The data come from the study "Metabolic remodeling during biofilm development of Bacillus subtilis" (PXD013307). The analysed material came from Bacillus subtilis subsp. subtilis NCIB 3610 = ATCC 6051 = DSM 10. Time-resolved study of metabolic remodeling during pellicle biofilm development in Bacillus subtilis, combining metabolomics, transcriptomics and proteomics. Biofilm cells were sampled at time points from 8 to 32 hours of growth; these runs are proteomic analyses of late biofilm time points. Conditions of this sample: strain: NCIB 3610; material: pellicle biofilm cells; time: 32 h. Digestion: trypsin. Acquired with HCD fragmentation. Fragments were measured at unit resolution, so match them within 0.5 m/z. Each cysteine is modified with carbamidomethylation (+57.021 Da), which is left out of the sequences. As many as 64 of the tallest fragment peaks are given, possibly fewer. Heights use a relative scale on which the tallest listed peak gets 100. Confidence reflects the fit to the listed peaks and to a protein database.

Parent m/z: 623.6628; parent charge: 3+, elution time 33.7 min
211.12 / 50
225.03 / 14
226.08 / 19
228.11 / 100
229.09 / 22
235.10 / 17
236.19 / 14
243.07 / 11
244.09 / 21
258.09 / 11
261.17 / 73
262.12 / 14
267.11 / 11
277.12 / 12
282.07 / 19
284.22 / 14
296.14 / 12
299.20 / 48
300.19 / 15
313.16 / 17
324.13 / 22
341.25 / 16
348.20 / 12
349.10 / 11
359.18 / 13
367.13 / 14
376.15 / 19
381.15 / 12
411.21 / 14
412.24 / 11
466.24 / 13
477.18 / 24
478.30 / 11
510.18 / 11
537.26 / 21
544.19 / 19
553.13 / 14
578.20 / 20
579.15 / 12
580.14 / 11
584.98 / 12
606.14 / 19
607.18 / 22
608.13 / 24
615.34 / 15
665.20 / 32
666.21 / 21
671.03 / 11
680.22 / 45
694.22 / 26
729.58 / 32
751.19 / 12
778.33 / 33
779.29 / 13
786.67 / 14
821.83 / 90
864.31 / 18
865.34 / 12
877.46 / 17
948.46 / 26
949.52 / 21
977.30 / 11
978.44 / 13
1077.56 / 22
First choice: VQALVSGHEGILSTTDNK
Confidence: 99%
Chemical formula: C79H133N23O29 | Monoisotopic mass: 1867.9640 Da | Backbone bonds with an ion: 13 of 17 | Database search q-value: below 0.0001 | Taxon: Bacillus subtilis
Annotation: 211.12 (b2-NH3) | 228.11 (b2) | 243.07 (y2-H2O) | 244.09 (y2-NH3) | 261.17 (y2) | 282.07 (b3-NH3) | 299.20 (b3) | 376.15 (y3) | 477.18 (y4) | 478.30 (y4+i) | 578.20 (y5) | 665.20 (y6) | 680.22 (y13²⁺) | 729.58 (y14²⁺) | 778.33 (y7) | 779.29 (y7+i) | 821.83 (y16²⁺) | 948.46 (y9) | 978.44 (b10) | 1077.56 (y10)